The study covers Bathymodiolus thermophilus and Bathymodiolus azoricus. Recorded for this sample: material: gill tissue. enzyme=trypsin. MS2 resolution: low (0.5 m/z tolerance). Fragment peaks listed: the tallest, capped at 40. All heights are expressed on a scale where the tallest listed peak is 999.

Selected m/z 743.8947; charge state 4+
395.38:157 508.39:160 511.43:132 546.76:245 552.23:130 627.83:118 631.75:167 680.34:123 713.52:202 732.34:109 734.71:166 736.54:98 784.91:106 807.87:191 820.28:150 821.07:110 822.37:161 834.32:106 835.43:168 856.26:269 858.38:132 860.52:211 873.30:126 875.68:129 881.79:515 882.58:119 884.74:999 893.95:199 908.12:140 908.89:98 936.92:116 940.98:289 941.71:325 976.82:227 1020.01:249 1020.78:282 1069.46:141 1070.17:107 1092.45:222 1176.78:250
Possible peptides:
#1 LGANPVPMQIAIGAEEDFKGVVDLITM(+15.99)K, probability 99%
Mods: oxidation on M27 | Calculated mass: 2971.5399 Da | Error: +3.3 ppm | Stretches of unproven order: L1-N4, P5-V6, P7-I10, E15-G20, T26-K28
Identified fragments:
395.38: y(3)
508.39: y(4)
552.23: b(6)
627.83: y(17)^3
736.54: y(6)
807.87: y(22)^3
820.28: y(14)^2
835.43: y(7)
856.26: y(15)^2
873.30: y(24)^3
884.74: y(16)^2
940.98: y(17)^2
976.82: y(18)^2
1020.01: b(20)^2
1069.46: b(21)^2
1092.45: b(11)
1176.78: b(23)^2